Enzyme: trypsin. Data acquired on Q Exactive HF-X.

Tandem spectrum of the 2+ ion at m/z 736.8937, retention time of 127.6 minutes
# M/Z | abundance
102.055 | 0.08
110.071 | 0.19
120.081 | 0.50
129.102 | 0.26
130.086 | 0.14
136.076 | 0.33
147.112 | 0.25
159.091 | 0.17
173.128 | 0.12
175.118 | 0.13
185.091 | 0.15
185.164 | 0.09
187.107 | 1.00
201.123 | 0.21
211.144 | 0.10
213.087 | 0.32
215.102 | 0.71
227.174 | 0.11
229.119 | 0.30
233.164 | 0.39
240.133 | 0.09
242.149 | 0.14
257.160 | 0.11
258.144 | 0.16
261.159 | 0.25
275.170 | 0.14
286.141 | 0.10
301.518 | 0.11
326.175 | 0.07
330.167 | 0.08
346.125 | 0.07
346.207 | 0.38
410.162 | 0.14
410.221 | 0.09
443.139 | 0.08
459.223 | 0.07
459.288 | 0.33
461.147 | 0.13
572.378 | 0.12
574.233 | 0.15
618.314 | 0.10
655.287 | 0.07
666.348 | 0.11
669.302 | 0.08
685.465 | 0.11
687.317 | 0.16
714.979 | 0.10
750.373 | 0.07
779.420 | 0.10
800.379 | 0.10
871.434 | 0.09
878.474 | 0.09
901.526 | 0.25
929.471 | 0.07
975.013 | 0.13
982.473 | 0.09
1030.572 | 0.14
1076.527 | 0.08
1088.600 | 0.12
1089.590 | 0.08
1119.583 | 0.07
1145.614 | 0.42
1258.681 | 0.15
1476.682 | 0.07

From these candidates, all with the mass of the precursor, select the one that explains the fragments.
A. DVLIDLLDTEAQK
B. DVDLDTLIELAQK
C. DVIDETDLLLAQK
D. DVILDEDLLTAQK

Option C, DVIDETDLLLAQK.

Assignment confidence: confident, 99%
Fragment annotation: 102.055 Imm-E, 129.102 y1-H2O, 130.086 y1-NH3, 147.112 y1, 187.107 a2, 215.102 b2, 257.160 y2-H2O, 258.144 y2-NH3, 275.170 y2, 330.167 internal TDL, 346.125 internal DET, 346.207 y3, 459.288 y4, 461.147 internal DETD, 572.378 y5, 655.287 b6-H2O, 685.465 y6, 901.526 y8, 1030.572 y9, 1145.614 y10, 1258.681 y11